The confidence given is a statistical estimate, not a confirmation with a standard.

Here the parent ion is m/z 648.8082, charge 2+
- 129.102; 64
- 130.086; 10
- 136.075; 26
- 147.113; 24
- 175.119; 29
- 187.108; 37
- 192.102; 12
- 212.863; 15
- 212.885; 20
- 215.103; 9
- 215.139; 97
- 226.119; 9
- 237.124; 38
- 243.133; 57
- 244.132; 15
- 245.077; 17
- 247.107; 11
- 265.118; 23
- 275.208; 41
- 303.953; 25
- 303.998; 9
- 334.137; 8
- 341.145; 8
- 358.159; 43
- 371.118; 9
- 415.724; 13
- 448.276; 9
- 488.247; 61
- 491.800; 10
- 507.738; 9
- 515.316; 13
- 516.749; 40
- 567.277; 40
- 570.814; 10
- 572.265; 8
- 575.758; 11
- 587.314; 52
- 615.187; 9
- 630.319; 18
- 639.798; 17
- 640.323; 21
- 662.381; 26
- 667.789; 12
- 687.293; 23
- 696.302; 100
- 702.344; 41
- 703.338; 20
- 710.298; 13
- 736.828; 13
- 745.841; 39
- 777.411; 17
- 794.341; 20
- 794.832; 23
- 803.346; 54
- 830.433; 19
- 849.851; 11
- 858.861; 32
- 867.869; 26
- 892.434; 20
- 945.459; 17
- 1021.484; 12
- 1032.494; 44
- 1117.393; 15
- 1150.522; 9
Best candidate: YTSDKDVPSER - 99%
Modifications: none
Chemical formula: C54H85N15O22
Monoisotopic mass: 1295.5994 Da
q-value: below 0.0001
Protein's organism: Homo sapiens
Peak assignments:
- 129.102; 64 unknown
- 130.086; 10 unknown
- 136.075; 26 imm. Y
- 147.113; 24 unknown
- 175.119; 29 y1
- 187.108; 37 unknown
- 192.102; 12 unknown
- 212.863; 15 unknown
- 212.885; 20 unknown
- 215.103; 9 unknown
- 215.139; 97 unknown
- 226.119; 9 unknown
- 237.124; 38 a2
- 243.133; 57 unknown
- 244.132; 15 unknown
- 245.077; 17 unknown
- 247.107; 11 b2-H2O
- 265.118; 23 b2
- 275.208; 41 unknown
- 303.953; 25 unknown
- 303.998; 9 unknown
- 334.137; 8 b3-H2O
- 341.145; 8 unknown
- 358.159; 43 unknown
- 371.118; 9 unknown
- 415.724; 13 y7^2
- 448.276; 9 unknown
- 488.247; 61 y4
- 491.800; 10 unknown
- 507.738; 9 y9-H2O^2
- 515.316; 13 unknown
- 516.749; 40 y9^2
- 567.277; 40 y10^2
- 570.814; 10 unknown
- 572.265; 8 unknown
- 575.758; 11 unknown
- 587.314; 52 y5
- 615.187; 9 unknown
- 630.319; 18 unknown
- 639.798; 17 parent-H2O^2
- 640.323; 21 unknown
- 662.381; 26 unknown
- 667.789; 12 unknown
- 687.293; 23 unknown
- 696.302; 100 unknown
- 702.344; 41 y6
- 703.338; 20 unknown
- 710.298; 13 b6
- 736.828; 13 unknown
- 745.841; 39 unknown
- 777.411; 17 unknown
- 794.341; 20 unknown
- 794.832; 23 unknown
- 803.346; 54 unknown
- 830.433; 19 y7
- 849.851; 11 unknown
- 858.861; 32 unknown
- 867.869; 26 unknown
- 892.434; 20 unknown
- 945.459; 17 y8
- 1021.484; 12 unknown
- 1032.494; 44 y9
- 1117.393; 15 unknown
- 1150.522; 9 unknown

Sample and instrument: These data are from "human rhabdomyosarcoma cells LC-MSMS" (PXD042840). Sample origin: Homo sapiens. The study asks how the traditional medicine Pien Tze Huang (PZH) inhibits enterovirus A71 replication. Human rhabdomyosarcoma (RD) cells infected with EV-A71 were treated with PZH or PBS for 24 h, and whole-cell proteomes were compared by label-free quantitative proteomics. The sample: strain: RD cell line; EV-A71 strain H; material: cells; medium: DMEM with 2% FBS; treatment: EV-A71 infection + vehicle (PBS); dose: MOI 0.01; time: 24 h. Digestion enzyme: trypsin. Fragmentation: HCD; instrument: Q Exactive HF.